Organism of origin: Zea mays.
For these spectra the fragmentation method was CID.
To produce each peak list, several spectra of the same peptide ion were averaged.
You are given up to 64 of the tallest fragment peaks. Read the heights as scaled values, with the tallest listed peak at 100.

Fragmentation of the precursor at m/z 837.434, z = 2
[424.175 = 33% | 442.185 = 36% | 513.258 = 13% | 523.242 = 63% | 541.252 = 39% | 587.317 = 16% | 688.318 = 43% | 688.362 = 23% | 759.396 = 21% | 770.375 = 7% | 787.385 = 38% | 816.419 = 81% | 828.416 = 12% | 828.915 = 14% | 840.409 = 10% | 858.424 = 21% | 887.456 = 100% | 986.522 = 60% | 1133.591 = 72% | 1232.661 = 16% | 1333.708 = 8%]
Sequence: DPQTVFVAGATGQAGVR
Reliability: high, 99%
Chemical formula: C72H116N22O24
Intensity explained: 99%
Backbone bonds with an ion: 9 of 16
Residues whose order the peaks leave open: D1-Q3, G12-R17
Interpreted peaks:
[424.175 = 33% (b(4)-18) | 442.185 = 36% (b(4)) | 513.258 = 13% (a(5)) | 523.242 = 63% (b(5)-18) | 541.252 = 39% (b(5)) | 587.317 = 16% (y(6)) | 688.318 = 43% (b(6)) | 688.362 = 23% (y(7)) | 759.396 = 21% (y(8)) | 770.375 = 7% (?) | 787.385 = 38% (b(7)) | 816.419 = 81% (y(9)) | 828.416 = 12% (parent-18^2) | 828.915 = 14% (parent-17^2) | 840.409 = 10% (b(8)-18) | 858.424 = 21% (b(8)) | 887.456 = 100% (y(10)) | 986.522 = 60% (y(11)) | 1133.591 = 72% (y(12)) | 1232.661 = 16% (y(13)) | 1333.708 = 8% (y(14))]